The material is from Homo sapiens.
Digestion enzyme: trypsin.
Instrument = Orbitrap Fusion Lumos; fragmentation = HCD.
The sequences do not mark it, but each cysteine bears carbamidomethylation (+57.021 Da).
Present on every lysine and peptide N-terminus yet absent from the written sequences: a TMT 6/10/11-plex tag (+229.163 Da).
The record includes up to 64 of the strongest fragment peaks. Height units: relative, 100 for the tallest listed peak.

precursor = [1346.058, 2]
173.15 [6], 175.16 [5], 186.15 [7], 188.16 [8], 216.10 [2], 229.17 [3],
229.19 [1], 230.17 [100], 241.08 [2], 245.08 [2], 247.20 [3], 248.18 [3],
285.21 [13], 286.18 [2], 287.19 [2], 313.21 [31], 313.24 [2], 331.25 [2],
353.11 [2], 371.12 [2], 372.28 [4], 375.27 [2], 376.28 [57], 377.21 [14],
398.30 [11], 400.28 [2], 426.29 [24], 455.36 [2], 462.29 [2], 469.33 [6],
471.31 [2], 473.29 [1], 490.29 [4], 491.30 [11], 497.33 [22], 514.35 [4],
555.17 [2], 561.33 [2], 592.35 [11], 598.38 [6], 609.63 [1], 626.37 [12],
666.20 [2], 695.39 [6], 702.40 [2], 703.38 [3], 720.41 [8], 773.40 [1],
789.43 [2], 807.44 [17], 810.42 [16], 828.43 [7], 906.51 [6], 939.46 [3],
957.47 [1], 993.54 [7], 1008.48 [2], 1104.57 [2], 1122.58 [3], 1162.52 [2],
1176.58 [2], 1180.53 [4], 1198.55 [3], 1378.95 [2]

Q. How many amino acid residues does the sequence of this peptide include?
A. 19 residues in total.

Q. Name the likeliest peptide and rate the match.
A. M(ox)LAES(ph)DES(ph)GDEESVSQTDK - very strong

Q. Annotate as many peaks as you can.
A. 376.28 is y1, 491.30 is y2, 592.35 is y3, 720.41 is y4, 807.44 is y5, 906.51 is y6, 993.54 is y7, 1122.58 is y8, 377.21 is b1, 490.29 is b2, 561.33 is b3, 473.29 is y2-H2O, 702.40 is y4-H2O, 703.38 is y4-NH3, 789.43 is y5-H2O, 1104.57 is y8-H2O, 426.29 is b2-CH4SO, 497.33 is b3-CH4SO, 626.37 is b4-CH4SO, 462.29 is a2, 230.17 is cleaved tag

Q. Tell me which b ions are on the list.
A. b1, b2 and b3.

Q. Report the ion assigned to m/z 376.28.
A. The ion at m/z 376.28 is y1, corresponding to the last residue (K), charge 1+.

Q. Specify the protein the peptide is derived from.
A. Oxysterol-binding protein 1 (OSBP, P22059), residues 186 to 204.

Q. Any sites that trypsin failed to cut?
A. Zero.